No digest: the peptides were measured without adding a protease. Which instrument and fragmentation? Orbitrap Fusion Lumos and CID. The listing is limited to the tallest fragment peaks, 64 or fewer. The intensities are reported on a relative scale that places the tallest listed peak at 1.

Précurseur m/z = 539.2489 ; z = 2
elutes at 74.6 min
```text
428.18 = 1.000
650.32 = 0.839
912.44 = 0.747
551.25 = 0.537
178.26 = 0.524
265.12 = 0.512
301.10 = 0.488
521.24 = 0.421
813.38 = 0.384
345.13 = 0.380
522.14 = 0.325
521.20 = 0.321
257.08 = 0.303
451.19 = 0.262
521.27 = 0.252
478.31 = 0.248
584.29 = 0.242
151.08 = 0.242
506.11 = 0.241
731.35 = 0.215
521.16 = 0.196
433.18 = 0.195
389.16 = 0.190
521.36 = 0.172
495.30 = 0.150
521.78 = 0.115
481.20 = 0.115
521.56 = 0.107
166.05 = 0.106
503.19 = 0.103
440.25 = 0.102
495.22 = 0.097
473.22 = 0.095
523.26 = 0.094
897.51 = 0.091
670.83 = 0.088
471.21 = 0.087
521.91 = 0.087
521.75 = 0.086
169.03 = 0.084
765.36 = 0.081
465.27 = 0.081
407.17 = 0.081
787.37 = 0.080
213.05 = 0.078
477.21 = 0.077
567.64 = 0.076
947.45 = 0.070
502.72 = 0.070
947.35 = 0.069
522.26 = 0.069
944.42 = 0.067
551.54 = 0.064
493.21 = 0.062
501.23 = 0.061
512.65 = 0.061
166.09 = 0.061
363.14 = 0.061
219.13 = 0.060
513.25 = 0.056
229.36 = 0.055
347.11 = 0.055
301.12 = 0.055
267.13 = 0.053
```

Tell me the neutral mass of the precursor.
Computed: 1076.483 Da. Method: (m/z − 1.00728) × 2.

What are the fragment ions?
428.18,y3+
650.32,b6+
912.44,b8+
551.25,b5+
265.12,y2+
813.38,b7+
166.05,y1+

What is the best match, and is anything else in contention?
(-17.03)-QPDNIVYVM(+15.99)
Reliability: good

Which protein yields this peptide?
Signal recognition particle subunit SRP54 (SRP54, P61011), residues 213 to 221.

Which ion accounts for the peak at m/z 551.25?
The signal at m/z 551.25 is annotated b5+: the first 5 residues (QPDNI), charge 1+.

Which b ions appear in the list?
b5, b6, b7 and b8.